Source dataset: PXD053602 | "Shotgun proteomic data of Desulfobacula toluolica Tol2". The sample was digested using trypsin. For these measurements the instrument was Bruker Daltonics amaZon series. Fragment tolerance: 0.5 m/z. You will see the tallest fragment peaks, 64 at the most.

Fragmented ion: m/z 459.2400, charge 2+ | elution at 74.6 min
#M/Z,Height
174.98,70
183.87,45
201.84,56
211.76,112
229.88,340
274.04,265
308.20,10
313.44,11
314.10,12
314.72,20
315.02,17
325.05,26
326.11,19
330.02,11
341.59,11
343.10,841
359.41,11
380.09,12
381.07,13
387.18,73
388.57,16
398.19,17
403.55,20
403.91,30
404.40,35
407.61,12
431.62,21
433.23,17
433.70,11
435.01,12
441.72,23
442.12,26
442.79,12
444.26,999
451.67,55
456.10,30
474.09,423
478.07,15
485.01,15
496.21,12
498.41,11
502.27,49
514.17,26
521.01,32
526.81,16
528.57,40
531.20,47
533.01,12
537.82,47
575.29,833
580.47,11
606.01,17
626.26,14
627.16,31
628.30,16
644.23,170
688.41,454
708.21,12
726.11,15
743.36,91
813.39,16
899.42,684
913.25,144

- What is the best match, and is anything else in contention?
  NDLMGIVR
Confidence: 99%

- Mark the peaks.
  [(174.98, "y1 +R"), (274.04, "y2 +V"), (387.18, "y3 +I"), (444.26, "y4 +G"), (575.29, "y5 +M"), (688.41, "y6 +L"), (229.88, "b2 +ND"), (343.10, "b3 +L"), (474.09, "b4 +M"), (531.20, "b5 +G"), (644.23, "b6 +I"), (743.36, "b7 +V"), (325.05, "b3-H2O"), (456.10, "b4-H2O"), (514.17, "b5-NH3"), (627.16, "b6-NH3"), (628.30, "b6-NH3 isotope")]

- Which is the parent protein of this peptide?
  AprA: adenylylsulfate reductase, alpha subunit (aprA, K0ND09), residues 91 to 98 (not unique: other genes encoding it, 1).

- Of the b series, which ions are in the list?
  b2, b3, b4, b5, b6 and b7.

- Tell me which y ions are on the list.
  y1, y2, y3, y4, y5 and y6.

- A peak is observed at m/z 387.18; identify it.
  At m/z 387.18: y3, corresponding to the last 3 residues (IVR), charge 1+.